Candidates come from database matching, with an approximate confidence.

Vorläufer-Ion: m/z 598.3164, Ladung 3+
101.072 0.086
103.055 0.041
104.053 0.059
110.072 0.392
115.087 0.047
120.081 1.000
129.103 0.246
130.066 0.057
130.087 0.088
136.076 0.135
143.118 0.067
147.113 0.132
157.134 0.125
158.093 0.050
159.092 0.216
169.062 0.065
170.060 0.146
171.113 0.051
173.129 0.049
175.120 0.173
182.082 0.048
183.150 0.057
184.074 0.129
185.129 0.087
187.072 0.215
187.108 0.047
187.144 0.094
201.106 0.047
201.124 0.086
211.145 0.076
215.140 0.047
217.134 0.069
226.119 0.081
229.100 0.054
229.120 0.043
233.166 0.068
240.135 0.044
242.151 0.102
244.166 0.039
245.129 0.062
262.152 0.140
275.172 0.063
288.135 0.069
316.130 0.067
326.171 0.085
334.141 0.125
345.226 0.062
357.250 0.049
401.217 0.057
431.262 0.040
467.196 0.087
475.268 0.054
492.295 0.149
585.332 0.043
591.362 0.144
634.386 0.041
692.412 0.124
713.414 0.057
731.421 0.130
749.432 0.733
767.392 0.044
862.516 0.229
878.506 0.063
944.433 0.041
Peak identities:
101.072  immonium Q
120.081  immonium F
129.103  y1-H2O
130.087  y1-NH3
147.113  y1
187.108  y2-NH3
187.144  a2
215.140  b2
275.172  y3
326.171  b3-NH3
431.262  y5
ID: TLQSLASSFAQDIGVAGK, low, 60%; alternatively none of these, low, 40%

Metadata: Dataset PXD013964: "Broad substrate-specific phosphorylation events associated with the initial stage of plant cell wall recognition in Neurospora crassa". Biological source: Neurospora crassa. The sample: strain: FGSC 2489; genotype: wild type; medium: Vogel's salts, pre-grown on 2% sucrose; treatment: cellobiose; dose: 0.5%; time: 2 minute. Enzymatic digestion was performed using trypsin. Mass spectrometer used: Q Exactive.